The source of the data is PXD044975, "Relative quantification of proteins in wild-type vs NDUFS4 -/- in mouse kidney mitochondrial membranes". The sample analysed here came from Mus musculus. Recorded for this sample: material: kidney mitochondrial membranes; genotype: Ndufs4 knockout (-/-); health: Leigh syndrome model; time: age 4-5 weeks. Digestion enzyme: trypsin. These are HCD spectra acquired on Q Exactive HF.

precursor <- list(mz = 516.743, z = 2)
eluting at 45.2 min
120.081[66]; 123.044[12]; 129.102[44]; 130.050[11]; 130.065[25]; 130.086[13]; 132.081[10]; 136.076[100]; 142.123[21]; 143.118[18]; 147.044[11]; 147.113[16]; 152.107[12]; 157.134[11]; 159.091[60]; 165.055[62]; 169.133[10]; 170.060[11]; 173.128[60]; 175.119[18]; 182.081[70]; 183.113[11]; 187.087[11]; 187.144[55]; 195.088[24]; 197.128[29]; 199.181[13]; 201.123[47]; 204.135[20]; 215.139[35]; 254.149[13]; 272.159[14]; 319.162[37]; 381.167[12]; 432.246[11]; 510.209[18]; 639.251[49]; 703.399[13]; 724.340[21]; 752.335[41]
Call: HGWEELVY
Probability correct: 99%
Molecular formula: C49H65N11O14
Explained intensity: 35%
From protein: Protein NipSnap homolog 2 (Nipsnap2, O55126)
Protein positions: 251-258
Protein's organism: Mus musculus
Observed mass: 1031.471 Da
Peptide ends: one end was not made by the enzyme
Ion assignments: 136.08 imm. Y; 159.09 imm. W; 182.08 y1; 195.09 b2; 381.17 b3; 510.21 b4; 639.25 b5; 724.34 a6; 752.34 b6